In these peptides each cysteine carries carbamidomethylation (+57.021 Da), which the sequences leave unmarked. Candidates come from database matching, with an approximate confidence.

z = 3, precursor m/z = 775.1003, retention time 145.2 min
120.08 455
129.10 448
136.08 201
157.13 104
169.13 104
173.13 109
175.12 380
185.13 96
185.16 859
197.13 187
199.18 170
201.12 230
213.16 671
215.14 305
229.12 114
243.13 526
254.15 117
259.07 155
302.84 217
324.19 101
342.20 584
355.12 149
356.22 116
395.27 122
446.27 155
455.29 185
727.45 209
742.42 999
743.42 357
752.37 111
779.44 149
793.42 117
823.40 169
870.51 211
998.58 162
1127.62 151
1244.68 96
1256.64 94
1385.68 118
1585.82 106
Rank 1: VLELVLASLEEEQKPQAGITR
Estimated confidence: very strong, 99%
Other candidates: none close
Precursor error: -0.2 ppm; Bonds covered: 12 of 20; Source protein: Fructose repressor (Catabolite repressor/activator) (LacI-family transcriptional regulator) (fruR, B4F121); Location: 300-320; Taxon: Proteus mirabilis; Measured neutral mass: 2322.279 Da
Assignments:
y1+ 175.12
y4+ 446.27
y7+ 742.42
y8+ 870.51
y9+ 998.58
y10+ 1127.62
y11+ 1256.64
y12+ 1385.68
y14+ 1585.82
y14++ 793.42
b2+ 213.16
b3+ 342.20
b4+ 455.29
b3-H2O+ 324.19
a2+ 185.16
int LA-CO 157.13
int SL-CO 173.13
int LA 185.13
int IT-H2O 197.13
int SL 201.12
int IT 215.14
int LE 243.13
int LEL 356.22

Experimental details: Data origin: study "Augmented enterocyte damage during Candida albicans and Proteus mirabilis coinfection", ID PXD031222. The study's record names Candida albicans and Proteus mirabilis HI4320. Conditions of this sample: strain: HI4320; medium: KBM cell culture medium; treatment: none (unconditioned medium); time: 5 h. Protein digestion was performed with trypsin. Spectrometer: Q Exactive HF.